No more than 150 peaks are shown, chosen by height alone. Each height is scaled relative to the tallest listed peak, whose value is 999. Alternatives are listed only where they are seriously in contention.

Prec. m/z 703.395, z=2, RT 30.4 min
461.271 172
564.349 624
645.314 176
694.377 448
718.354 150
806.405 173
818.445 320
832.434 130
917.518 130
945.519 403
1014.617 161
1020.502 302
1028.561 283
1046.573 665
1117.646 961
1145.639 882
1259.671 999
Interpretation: YDLNGRLLTVNK (prob. 99%)
Mods: none | Calculated mass: 1404.7725 Da | Explained intensity: 84% | Backbone bonds with an ion: 7 of 11 | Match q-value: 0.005 | Order not fixed by the main ion series: Y1-D2, N4-L7
Fragment matches: 461.271 (y4); 564.349 (y10++); 694.377 (precursor-H2O++); 832.434 (b7); 917.518 (a8); 945.519 (b8); 1014.617 (y9); 1028.561 (b9-H2O); 1046.573 (b9); 1117.646 (a10); 1145.639 (b10); 1259.671 (b11)

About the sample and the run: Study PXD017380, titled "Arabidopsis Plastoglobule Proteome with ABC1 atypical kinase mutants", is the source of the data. Origin (species): Arabidopsis thaliana. The proteins had been digested by trypsin. Tandem mass spectra were obtained on Q Exactive.